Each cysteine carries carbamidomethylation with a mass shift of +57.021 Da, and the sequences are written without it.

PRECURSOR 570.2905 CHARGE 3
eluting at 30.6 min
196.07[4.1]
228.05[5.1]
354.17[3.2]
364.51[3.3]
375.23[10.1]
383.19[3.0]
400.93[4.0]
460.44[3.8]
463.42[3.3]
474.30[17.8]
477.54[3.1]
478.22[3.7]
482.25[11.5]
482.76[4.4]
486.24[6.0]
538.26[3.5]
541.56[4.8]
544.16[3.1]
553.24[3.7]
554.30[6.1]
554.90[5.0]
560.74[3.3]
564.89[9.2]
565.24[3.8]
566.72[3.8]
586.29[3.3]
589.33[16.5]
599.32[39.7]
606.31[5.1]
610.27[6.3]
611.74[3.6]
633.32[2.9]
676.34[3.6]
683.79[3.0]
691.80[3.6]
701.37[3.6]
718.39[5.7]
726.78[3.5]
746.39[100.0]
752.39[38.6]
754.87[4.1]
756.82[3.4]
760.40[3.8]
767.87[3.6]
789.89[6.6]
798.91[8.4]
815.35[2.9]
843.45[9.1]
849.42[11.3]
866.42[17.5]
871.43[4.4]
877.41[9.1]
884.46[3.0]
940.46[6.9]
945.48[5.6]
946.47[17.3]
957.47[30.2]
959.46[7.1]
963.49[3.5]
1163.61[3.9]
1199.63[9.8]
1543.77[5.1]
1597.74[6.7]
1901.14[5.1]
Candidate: IAREEFPNYDVTVR (prob. 99%)
Molecular formula: C76H117N21O24 | Cleavages seen: 8 of 13 | Source protein: S1 motif domain-containing protein (SAMN05444388_101924, A0A1M5HMM2) | Location: 414-427 | Measured neutral mass: 1707.850 Da | Order not shown by the fragments: I1-E5, T12-V13
Fragment matches: b6 at 746.39 | b5 at 599.32 | y6 at 752.39 | b8 at 957.47 | y4 at 474.30 | y7 at 866.42 | y8-17 at 946.47 | y5 at 589.33 | y8(2+) at 482.25 | y7-17 at 849.42 | y3 at 375.23 | b7 at 843.45 | b8-17 at 940.46 | y13-17(2+) at 789.89 | a6 at 718.39 | y8-18 at 945.48 | b13(2+) at 767.87 | y8 at 963.49

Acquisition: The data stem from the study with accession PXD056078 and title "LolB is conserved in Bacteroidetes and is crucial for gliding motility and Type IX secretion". Sample origin: Flavobacterium johnsoniae. The digesting enzyme was trypsin. Data acquired on timsTOF Pro.